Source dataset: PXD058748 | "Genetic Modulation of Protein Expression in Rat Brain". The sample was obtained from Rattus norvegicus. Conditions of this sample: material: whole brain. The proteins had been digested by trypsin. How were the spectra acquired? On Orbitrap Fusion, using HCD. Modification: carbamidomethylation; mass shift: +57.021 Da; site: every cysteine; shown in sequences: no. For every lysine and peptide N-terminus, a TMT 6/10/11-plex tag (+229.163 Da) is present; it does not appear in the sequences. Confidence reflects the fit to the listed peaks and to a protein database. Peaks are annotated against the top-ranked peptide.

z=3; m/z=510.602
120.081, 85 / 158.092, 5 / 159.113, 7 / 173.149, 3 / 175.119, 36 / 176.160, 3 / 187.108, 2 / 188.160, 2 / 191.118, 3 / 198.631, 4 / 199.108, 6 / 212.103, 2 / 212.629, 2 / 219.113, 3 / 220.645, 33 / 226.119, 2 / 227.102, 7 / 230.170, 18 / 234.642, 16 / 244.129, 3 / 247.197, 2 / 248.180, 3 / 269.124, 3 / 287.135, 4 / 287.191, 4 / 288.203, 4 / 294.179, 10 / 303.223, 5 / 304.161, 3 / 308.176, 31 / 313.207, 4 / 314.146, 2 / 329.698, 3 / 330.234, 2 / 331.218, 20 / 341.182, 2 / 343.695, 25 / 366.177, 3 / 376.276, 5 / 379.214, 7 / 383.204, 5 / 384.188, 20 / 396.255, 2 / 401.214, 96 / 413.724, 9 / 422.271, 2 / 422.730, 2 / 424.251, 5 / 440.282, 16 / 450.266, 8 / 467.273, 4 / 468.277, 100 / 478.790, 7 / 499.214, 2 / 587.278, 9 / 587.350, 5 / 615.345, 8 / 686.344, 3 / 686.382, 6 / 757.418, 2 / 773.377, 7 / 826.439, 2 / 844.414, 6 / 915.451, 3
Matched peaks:
y1 +R 175.119
y2 +E 304.161
y3 +P 401.214
y5 +AD 587.278
y6 +V 686.344
y7 +S 773.377
y8 +A 844.414
y9 +A 915.451
b1 +T 331.218
b2 +H 468.277
b2^2 234.642
b3 +F 615.345
b3^2 308.176
b4 +A 686.382
b4^2 343.695
b5 +A 757.418
b5^2 379.214
b6^2 +S 422.730
y1-NH3 158.092
y2-NH3 287.135
y3-H2O 383.204
y3-NH3 384.188
y4-NH3 499.214
b2-H2O 450.266
b6-H2O 826.439
b6-H2O^2 413.724
a1 303.223
a2 440.282
a3 587.350
internal SV-CO 159.113
internal SV 187.108
internal FA-CO 191.118
internal PE-CO 199.108
internal FA 219.113
internal PE 227.102
immonium F 120.081
tag ion 230.170
Putative peptide: THFAASVADPER (prob. 99%)
Molecular formula: C64[13C]4H105N18[15N]O21 | Matched intensity: 83% | From protein: Acyl-CoA synthetase short-chain family member 3, mitochondrial (Acss3, A0A0G2K047)